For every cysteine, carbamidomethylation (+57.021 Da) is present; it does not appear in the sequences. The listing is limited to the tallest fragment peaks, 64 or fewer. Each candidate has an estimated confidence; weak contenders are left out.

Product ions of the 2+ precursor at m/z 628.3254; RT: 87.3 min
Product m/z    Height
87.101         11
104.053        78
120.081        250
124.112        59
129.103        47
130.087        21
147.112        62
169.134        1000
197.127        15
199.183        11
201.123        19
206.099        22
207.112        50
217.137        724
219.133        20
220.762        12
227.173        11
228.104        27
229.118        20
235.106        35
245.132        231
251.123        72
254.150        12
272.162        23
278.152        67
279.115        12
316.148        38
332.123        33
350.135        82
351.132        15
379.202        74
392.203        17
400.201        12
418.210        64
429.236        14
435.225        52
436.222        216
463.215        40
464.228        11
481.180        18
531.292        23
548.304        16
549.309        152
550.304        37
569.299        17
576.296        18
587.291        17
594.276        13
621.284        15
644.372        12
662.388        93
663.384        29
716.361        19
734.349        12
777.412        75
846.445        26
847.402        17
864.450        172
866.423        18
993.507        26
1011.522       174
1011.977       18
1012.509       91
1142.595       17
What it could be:
1) LMFSDILGTMK (99%)
Chemical formula: C56H94N12O16S2; Precursor error: +0.8 ppm; Intensity explained: 64%; Backbone bonds with an ion: 9 of 10; Order not fixed by the main ion series: L1-M2
Explained peaks:
  147.11 y1
  278.15 y2
  379.20 y3
  436.22 y4
  549.31 y5
  662.39 y6
  777.41 y7
  864.45 y8
  1011.52 y9
  245.13 b2
  392.20 b3
  129.10 y1-H2O
  130.09 y1-NH3
  418.21 y4-H2O
  531.29 y5-H2O
  644.37 y6-H2O
  846.45 y8-H2O
  993.51 y9-H2O
  217.14 a2
  201.12 internal-DI-CO
  207.11 internal-FS-CO
  227.17 internal-IL
  229.12 internal-DI
  235.11 internal-FS
  251.12 internal-MF-CO
  254.15 internal-LGT-H2O
  272.16 internal-LGT
  279.12 internal-MF
  316.15 internal-SDI
  332.12 internal-FSD-H2O
  350.14 internal-FSD
  429.24 internal-SDIL
  104.05 imm M
  120.08 imm F

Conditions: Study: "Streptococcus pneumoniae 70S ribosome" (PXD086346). Sample source (organism): Streptococcus pneumoniae TIGR4. Conditions of this sample: strain: TIGR4; material: purified 70S ribosome; extract: in-gel trypsin digest, three gel slices. The digestion used trypsin. The mass spectrometer was Q Exactive HF.